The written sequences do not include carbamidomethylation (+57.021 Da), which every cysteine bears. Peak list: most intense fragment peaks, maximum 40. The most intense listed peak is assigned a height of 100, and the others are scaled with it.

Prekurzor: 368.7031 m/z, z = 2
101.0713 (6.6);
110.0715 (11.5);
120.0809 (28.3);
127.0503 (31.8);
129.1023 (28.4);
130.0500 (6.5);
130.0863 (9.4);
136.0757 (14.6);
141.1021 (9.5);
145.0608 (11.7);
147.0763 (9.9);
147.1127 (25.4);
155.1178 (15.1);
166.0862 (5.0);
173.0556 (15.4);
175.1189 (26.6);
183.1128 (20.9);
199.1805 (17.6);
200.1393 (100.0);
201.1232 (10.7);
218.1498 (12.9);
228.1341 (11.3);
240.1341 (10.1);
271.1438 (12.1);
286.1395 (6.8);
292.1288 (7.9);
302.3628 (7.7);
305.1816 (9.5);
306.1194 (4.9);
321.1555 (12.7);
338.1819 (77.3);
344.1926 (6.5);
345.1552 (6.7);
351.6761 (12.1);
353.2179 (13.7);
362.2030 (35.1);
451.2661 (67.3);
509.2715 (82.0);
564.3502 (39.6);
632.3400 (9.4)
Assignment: NIFGSAK (almost certain, 98%)
Molecular formula: C33H53N9O10 | Calculated mass: 735.3915 Da | Mass error: +0.1 ppm | Matched intensity: 43% | Bond coverage: 5 of 6 | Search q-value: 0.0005 | Precursor neutral mass: 735.392 Da | Specificity: one end was not made by the enzyme | Order taken from the database: N1-I2
Peak annotations: y1 at 147.1127 | y2 at 218.1498 | y3 at 305.1816 | y4 at 362.2030 | y5 at 509.2715 | b2 at 228.1341 | y1-H2O at 129.1023 | y1-NH3 at 130.0863 | y2-NH3 at 201.1232 | y4-H2O at 344.1926 | a2 at 200.1393 | internal FGS at 292.1288 | imm(F) at 120.0809

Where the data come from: Taxon: Legionella pneumophila. Enzyme: trypsin. MS/MS on Q Exactive, fragmentation by HCD.